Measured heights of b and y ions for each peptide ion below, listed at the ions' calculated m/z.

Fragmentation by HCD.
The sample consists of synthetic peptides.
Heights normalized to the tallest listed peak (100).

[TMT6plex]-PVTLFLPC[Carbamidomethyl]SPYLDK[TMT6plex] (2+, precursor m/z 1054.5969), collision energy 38
327.223	4	b1
376.276	100	y1
426.291	44	b2
491.303	23	y2
527.339	65	b3
604.387	16	y3
604.813	1	y8 2+
640.423	70	b4
767.450	2	y4
787.492	94	b5
864.503	32	y5
900.576	49	b6
951.535	12	y6
1111.566	4	y7
1157.659	2	b8
1208.618	59	y8
1244.691	3	b9
1321.702	11	y9
1468.771	7	y10
1581.855	2	y11
1682.902	1	y12
1732.918	1	b13

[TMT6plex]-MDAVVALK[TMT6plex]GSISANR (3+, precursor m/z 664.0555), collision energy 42
175.119	87	y1
289.162	6	y2
360.199	9	y3
361.211	27	b1
447.231	13	y4
476.238	100	b2
531.317	11	y8 2+
547.275	68	b3
560.315	9	y5
587.859	8	y9 2+
623.377	15	y10 2+
643.899	15	b8 2+
646.343	78	b4
647.347	33	y6
672.410	11	b9 2+
672.912	22	y11 2+
704.369	40	y7
715.926	25	b10 2+
722.446	4	y12 2+
745.412	44	b5
757.964	27	y13 2+
772.468	9	b11 2+
815.478	10	y14 2+
815.984	20	b12 2+
816.449	41	b6
908.524	13	b14 2+
929.533	12	b7
1061.626	13	y8
1174.711	8	y9
1245.748	12	y10
1286.791	5	b8
1344.816	10	y11

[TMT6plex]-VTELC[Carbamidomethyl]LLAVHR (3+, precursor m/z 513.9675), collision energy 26
175.119	13	y1
206.127	3	y3 2+
241.645	10	y4 2+
298.187	21	y5 2+
312.178	15	y2
354.729	10	y6 2+
411.246	36	y3
434.745	13	y7 2+
482.283	100	y4
491.287	5	y8 2+
559.329	38	b3
595.367	85	y5
672.413	62	b4
683.392	3	b10 2+
708.452	38	y6
832.444	59	b5
868.482	15	y7
945.528	44	b6
1058.612	3	b7

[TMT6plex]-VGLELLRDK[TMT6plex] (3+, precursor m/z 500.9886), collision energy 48
324.206	4	y3 2+
329.239	28	b1
376.276	75	y1
380.748	4	y4 2+
386.260	67	b2
437.290	18	y5 2+
491.303	45	y2
499.344	64	b3
501.811	1	y6 2+
505.832	5	b7 2+
558.353	2	y7 2+
563.345	5	b8 2+
586.864	9	y8 2+
628.387	100	b4
647.404	3	y3
741.471	19	b5
760.488	1	y4
854.555	5	b6
873.572	2	y5
1002.615	2	y6
1172.720	8	y8

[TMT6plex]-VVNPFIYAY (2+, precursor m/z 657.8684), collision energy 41
182.081	8	y1
253.118	3	y2
329.239	10	b1
428.307	12	b2
542.350	100	b3
639.403	7	b4
786.471	30	b5
899.555	6	b6

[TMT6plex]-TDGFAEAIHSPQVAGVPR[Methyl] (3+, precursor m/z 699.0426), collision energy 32
189.135	7	y1
286.187	7	y2
331.218	3	b1
419.251	12	y8 2+
442.277	6	y4
446.245	15	b2
462.767	3	y9 2+
513.314	14	y5
531.296	20	y10 2+
586.301	50	b9 2+
587.838	2	y11 2+
612.383	13	y6
623.357	4	y12 2+
629.817	58	b10 2+
650.335	8	b4
721.372	11	b5
740.441	5	y7
742.373	7	b12 2+
791.907	6	b13 2+
825.442	3	y16 2+
837.494	100	y8
850.414	16	b6
882.955	5	y17 2+
905.470	3	b16 2+
921.452	42	b7
924.526	45	y9
1034.536	51	b8
1061.585	16	y10

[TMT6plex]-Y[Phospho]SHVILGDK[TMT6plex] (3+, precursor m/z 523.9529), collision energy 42
349.149	100	b3 2+
376.276	40	y1
398.683	13	b4 2+
455.225	2	b5 2+
473.200	6	b1
491.303	7	y2
548.324	44	y3
549.329	8	y8 2+
560.232	8	b2
661.408	37	y4
697.291	39	b3
774.492	11	y5
796.359	5	b4
873.561	1	y6

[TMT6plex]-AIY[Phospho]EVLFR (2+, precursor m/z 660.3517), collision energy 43
175.119	100	y1
301.207	53	b1
322.187	31	y2
414.291	41	b2
435.271	20	y3
534.340	26	y4
657.321	25	b3
663.382	6	y5
786.364	77	b4
885.432	41	b5
906.412	8	y6
998.516	11	b6
1019.496	8	y7

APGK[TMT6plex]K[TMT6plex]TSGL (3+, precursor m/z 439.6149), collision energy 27
132.102	13	y1
169.097	8	b2
189.123	9	y2
276.155	9	y3
292.192	11	b4 2+
470.821	43	b5 2+
521.345	21	b6 2+
546.363	9	y6 2+
564.861	8	b7 2+
574.874	100	y7 2+
593.371	8	b8 2+
623.400	42	y8 2+
734.461	15	y5

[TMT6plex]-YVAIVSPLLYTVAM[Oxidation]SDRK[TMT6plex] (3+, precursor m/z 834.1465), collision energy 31
266.692	100	y2 2+
393.234	50	b1
492.302	50	b2
563.339	50	b3
676.423	50	b4
775.492	50	b5
862.524	50	b6
863.474	50	y13 2+
913.008	50	y14 2+
1005.069	50	y16 2+
1054.603	25	y17 2+

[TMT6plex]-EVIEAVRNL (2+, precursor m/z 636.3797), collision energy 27
246.145	13	y2
359.213	53	b1
402.246	10	y3
458.281	37	b2
513.811	100	b7 2+
570.832	81	b8 2+
572.352	75	y5
700.408	66	b4
701.394	43	y6
771.445	34	b5
814.478	22	y7
870.513	23	b6
913.547	35	y8

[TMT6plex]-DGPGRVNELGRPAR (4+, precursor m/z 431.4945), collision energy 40
172.108	21	y3 2+
175.119	74	y1
246.156	14	y2
250.159	2	y4 2+
278.669	8	y5 2+
335.211	51	y6 2+
343.209	89	y3
345.197	74	b1
356.701	19	b5 2+
389.895	1	y10 3+
399.733	11	y7 2+
402.219	100	b2
406.235	4	b6 2+
408.902	2	y11 3+
441.253	9	y12 3+
456.754	42	y8 2+
460.260	66	y13 3+
460.923	23	b11 3+
463.256	49	b7 2+
493.274	2	b12 3+
499.271	8	b3
506.288	36	y9 2+
516.953	3	b13 3+
527.778	47	b8 2+
556.293	22	b4
584.320	5	b9 2+
612.830	12	b10 2+
661.376	3	y12 2+
689.887	2	y13 2+
739.407	3	b12 2+
798.458	1	y7
811.462	1	b6
912.501	2	y8
1054.548	1	b8